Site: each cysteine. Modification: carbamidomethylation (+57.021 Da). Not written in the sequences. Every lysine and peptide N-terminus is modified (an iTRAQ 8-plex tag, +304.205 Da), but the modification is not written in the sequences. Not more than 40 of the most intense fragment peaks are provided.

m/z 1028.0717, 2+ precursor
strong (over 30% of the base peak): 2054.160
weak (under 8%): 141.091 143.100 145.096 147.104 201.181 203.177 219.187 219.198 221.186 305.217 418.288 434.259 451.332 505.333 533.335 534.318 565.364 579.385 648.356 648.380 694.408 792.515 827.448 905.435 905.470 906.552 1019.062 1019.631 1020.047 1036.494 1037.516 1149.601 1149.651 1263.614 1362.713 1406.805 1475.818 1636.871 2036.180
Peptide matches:
- EVDEQMINVQNK - uncertain
- EVDEQMLNVQNK - uncertain
Neutral mass: 2054.129 Da
Assigned peaks under the best match:
ion	m/z
y2	565.36
y5	906.55
y6	1019.63
b1	434.26
b2	533.34
b3	648.36
b5	905.44
b6	1036.49
b7	1149.60
b8	1263.61
b9	1362.71
a2	505.33
precursor-H2O²⁺	1019.06
tag ion	305.22

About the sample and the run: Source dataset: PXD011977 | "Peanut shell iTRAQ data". The specimen is from Arachis hypogaea. Sample details: run type: fraction series; material: shell; extract: high-pH reversed-phase peptide fraction; itraq channels: mixed treatment conditions. Proteins were cut into peptides with trypsin. The experiment used TripleTOF 5600 as its mass spectrometer.